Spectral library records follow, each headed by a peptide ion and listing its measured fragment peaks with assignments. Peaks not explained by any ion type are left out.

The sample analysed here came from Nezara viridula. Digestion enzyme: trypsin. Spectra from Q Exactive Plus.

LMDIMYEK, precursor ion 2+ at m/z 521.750
84.081	70	K-NH3 immonium
86.097	999	L/I immonium
104.053	130	M immonium
129.102	137	y1-H2O
130.086	64	y1-NH3
136.076	95	Y immonium
147.113	137	y1
201.123	85	internal DI-CO
217.137	633	a2
229.118	88	internal DI
245.132	116	b2
258.145	86	y2-H2O
276.154	128	y2
360.158	262	b3
439.218	193	y3
570.257	180	y4
683.341	103	y5
798.369	560	y6
929.411	228	y7
How sure: 0.99

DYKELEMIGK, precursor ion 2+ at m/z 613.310
86.097	166	L/I immonium
129.102	999	y1-H2O
130.086	80	y1-NH3
136.076	86	Y immonium
147.113	149	y1
186.123	89	y2-H2O
204.134	475	y2
251.102	434	a2
279.098	36	b2
292.164	75	internal YK
317.218	169	y3
372.174	48	internal ELE
374.173	21	internal LEM
389.182	18	b3-H2O
448.257	105	y4
465.752	87	y8-NH3²⁺
474.264	335	y8²⁺
503.214	54	internal ELEM
518.225	37	b4-H2O
536.237	76	b4
555.796	354	y9²⁺
577.303	105	y5
604.304	37	prec-H2O²⁺
604.798	54	prec-NH3²⁺
631.313	69	b5-H2O
649.312	22	b5
690.384	231	y6
778.359	47	b6
801.416	77	y7-H2O
819.427	452	y7
909.395	73	b7
947.521	218	y8
1022.479	20	b8
How sure: 0.99

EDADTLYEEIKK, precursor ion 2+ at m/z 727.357
129.102	417	y1-H2O
130.086	171	y1-NH3
147.113	270	y1
187.071	119	internal DA
217.081	180	a2
227.065	205	b2-H2O
245.076	347	b2
275.207	277	y2
298.103	180	b3-H2O
388.291	136	y3
413.130	181	b4-H2O
422.155	134	internal YEE
514.177	384	b5-H2O
517.333	161	y4
605.321	183	y10²⁺
627.260	125	b6-H2O
646.375	326	y5
718.347	509	prec-H2O²⁺
809.439	999	y6
922.522	515	y7
1023.571	414	y8
1138.595	306	y9
1209.638	214	y10
How sure: 0.99

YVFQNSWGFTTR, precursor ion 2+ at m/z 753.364
120.081	638	F immonium
136.075	796	Y immonium
159.091	47	W immonium
175.119	130	y1
235.143	999	a2
263.139	635	b2
276.134	350	internal FQ
276.163	79	y2
377.213	147	y3
524.282	55	y4
539.755	57	y9-H2O²⁺
581.306	511	y5
767.387	372	y6
854.413	507	y7
951.431	119	y8-NH3
968.457	850	y8
1079.486	193	y9-NH3
1096.518	404	y9
1226.569	60	y10-NH3
1243.583	759	y10
How sure: 0.99

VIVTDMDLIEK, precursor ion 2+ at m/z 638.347
104.053	206	M immonium
129.102	40	y1-H2O
147.113	74	y1
173.128	47	internal VT-CO
185.165	999	a2
201.123	61	internal VT
213.159	671	b2
258.144	35	y2-H2O
276.155	53	y2
312.227	62	b3
371.230	36	y3-H2O
389.238	97	y3
502.322	76	y4
617.350	56	y5
748.388	96	y6
863.416	161	y7
964.463	393	y8
1063.532	550	y9
How sure: 0.99